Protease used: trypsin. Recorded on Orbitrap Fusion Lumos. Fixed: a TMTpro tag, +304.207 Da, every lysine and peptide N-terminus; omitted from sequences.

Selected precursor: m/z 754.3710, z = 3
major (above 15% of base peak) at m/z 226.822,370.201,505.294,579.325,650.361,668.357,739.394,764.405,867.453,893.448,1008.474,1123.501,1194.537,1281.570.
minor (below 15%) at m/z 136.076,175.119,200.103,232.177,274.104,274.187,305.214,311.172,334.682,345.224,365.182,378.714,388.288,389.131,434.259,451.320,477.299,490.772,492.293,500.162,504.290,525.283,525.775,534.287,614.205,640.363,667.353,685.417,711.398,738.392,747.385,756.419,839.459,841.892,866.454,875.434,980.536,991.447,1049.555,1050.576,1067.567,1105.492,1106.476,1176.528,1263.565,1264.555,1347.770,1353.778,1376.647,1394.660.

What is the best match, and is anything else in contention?
EAYAQLSADDENASFAVR, probability 99%

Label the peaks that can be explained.
  136.076 imm Y
  175.119 y_1
  200.103 int(AQ)
  274.104 int(SAD)
  274.187 y_2
  305.214 tag ion
  345.224 y_3
  389.131 int(SADD)
  434.259 b_1
  477.299 a_2
  492.293 y_4
  505.294 b_2
  579.325 y_5
  640.363 a_3
  650.361 y_6
  668.357 b_3
  711.398 a_4
  739.394 b_4
  747.385 y_7-NH3
  764.405 y_7
  839.459 a_5
  867.453 b_5
  875.434 y_8-H2O
  893.448 y_8
  980.536 b_6
  991.447 y_9-NH3
  1008.474 y_9
  1049.555 b_7-H2O
  1067.567 b_7
  1105.492 y_10-H2O
  1106.476 y_10-NH3
  1123.501 y_10
  1176.528 y_11-H2O
  1194.537 y_11
  1263.565 y_12-H2O
  1281.570 y_12
  1376.647 y_13-H2O
  1394.660 y_13

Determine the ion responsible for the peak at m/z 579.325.
m/z 579.325 is identified as y_5, representing the last 5 residues (SFAVR), charge 1+.

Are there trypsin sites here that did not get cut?
No site was missed.

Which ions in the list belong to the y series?
y1, y2, y3, y4, y5, y6, y7, y8, y9, y10, y11, y12 and y13.

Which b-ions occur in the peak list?
b1, b2, b3, b4, b5, b6 and b7.